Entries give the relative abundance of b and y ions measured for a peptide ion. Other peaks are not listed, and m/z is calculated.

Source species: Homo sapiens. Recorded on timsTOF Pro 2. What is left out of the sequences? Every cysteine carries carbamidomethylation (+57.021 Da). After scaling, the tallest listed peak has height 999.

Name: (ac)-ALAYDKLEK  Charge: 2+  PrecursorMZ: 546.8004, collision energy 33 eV
227.139	618	b2
276.155	555	y2
389.239	555	y3
704.361	531	b6
817.445	252	b7
866.462	999	y7
946.488	366	b8
979.546	339	y8

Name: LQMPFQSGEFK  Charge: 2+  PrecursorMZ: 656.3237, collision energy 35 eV
242.150	999	b2
567.277	564	y5
842.404	628	y7
939.457	985	y8
1070.498	649	y9

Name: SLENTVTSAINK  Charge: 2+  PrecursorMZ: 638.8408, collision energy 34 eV
261.156	331	y2
330.166	278	b3
444.209	435	b4
445.277	350	y4
532.309	299	y5
545.257	363	b5
633.357	999	y6
644.325	270	b6
732.425	387	y7
745.373	232	b7
833.473	601	y8
903.442	310	b9
947.516	200	y9
1076.558	323	y10

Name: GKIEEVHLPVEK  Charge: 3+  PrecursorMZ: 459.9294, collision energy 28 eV
276.155	432	y2
299.208	159	b3
361.713	520	y6²⁺
375.224	354	y3
397.214	496	b7²⁺
411.248	604	y7²⁺
428.250	702	b4
472.277	807	y4
475.769	661	y8²⁺
540.290	726	y9²⁺
557.293	915	b5
585.361	419	y5
596.832	999	y10²⁺
656.361	476	b6
722.420	685	y6
793.420	574	b7
821.488	648	y7
906.504	246	b8
950.531	236	y8
1079.573	179	y9

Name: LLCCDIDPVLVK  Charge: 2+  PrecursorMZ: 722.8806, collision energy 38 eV
246.181	659	y2
387.206	999	b3
555.386	829	y5
670.413	581	y6
783.497	794	y7
898.524	716	y8
1058.555	666	y9
1218.586	928	y10

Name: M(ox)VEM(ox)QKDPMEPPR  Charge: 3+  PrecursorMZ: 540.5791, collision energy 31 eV
272.172	999	y2
363.684	647	y6²⁺
369.224	767	y3
447.688	436	b7²⁺
496.215	341	b8²⁺
498.267	749	y4
523.189	376	b4
549.274	496	y9²⁺
622.792	573	y10²⁺
629.308	580	y5
651.248	647	b5
687.313	566	y11²⁺
726.360	665	y6
736.847	422	y12²⁺
779.343	366	b6
841.387	306	y7
894.370	285	b7
969.482	503	y8
991.422	334	b8
1097.541	355	y9

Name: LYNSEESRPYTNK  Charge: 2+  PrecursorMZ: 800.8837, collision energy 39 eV
391.198	820	b3
622.320	342	y5
736.315	806	b6
778.421	892	y6
979.448	678	b8
994.495	478	y8
1123.538	999	y9

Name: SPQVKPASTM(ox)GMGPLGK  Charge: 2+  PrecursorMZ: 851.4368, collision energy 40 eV
313.151	918	b3
412.219	836	b4
414.271	999	y4
471.293	559	y5
540.314	578	b5
708.404	666	b7
806.390	490	y8
994.470	207	y10
1100.541	383	b11
1162.559	609	y12
1290.654	572	y13

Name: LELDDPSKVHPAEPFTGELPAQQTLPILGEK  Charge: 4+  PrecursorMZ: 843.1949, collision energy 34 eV
328.703	595	y6²⁺
333.177	448	y3
446.261	536	y4
499.798	634	y9²⁺
563.827	682	y10²⁺
586.272	575	b5
647.872	794	y12²⁺
656.398	906	y6
704.414	478	y13²⁺
716.359	507	b13²⁺
769.482	385	y7
770.357	487	b7
870.529	999	y8
888.944	634	b16²⁺
917.455	921	b17²⁺
981.976	901	b18²⁺
998.588	395	y9
1038.518	595	b19²⁺
1126.647	575	y10
1134.579	482	b10
1187.126	434	y22²⁺
1197.684	458	y11
1294.737	512	y12

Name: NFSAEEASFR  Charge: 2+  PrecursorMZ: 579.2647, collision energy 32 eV
262.119	462	b2
322.187	74	y2
349.151	346	b3
409.219	274	y3
420.188	148	b4
480.257	462	y4
609.299	999	y5
738.342	586	y6
809.379	865	y7
896.411	987	y8
983.411	174	b9
1043.479	129	y9

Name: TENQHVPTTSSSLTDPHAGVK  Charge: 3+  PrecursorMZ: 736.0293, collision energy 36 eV
231.098	807	b2
345.140	967	b3
355.167	898	b6²⁺
374.240	828	y4
454.217	796	b8²⁺
469.259	999	y9²⁺
473.199	860	b4
504.741	818	b9²⁺
511.299	550	y5
512.775	518	y10²⁺
548.257	176	b10²⁺
556.291	588	y11²⁺
591.773	737	b11²⁺
608.352	630	y6
610.258	801	b5
650.331	785	y13²⁺
691.831	662	b13²⁺
709.326	839	b6
723.378	823	y7
742.355	331	b14²⁺
749.381	898	y15²⁺
799.868	871	b15²⁺
824.426	748	y8
907.427	796	b8
931.474	539	y18²⁺
937.510	572	y9
952.443	759	b18²⁺
988.495	588	y19²⁺
1008.474	401	b9
1024.542	470	y10
1095.506	272	b10
1111.574	438	y11
1182.539	251	b11
1198.606	401	y12

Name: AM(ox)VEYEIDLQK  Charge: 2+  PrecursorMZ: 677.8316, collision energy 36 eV
219.080	348	b2
318.148	278	b3
388.255	317	y3
447.191	834	b4
503.282	999	y4
616.366	778	y5
745.409	430	y6
852.381	469	b7
908.472	525	y7
1037.515	300	y8
1136.583	469	y9

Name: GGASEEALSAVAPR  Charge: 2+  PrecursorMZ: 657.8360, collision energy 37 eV
272.172	419	y2
343.209	689	y3
513.314	707	y5
600.346	445	y6
713.430	999	y7
784.468	410	y8
873.395	279	b10
913.510	537	y9
972.463	301	b11
1042.553	532	y10
1129.585	310	y11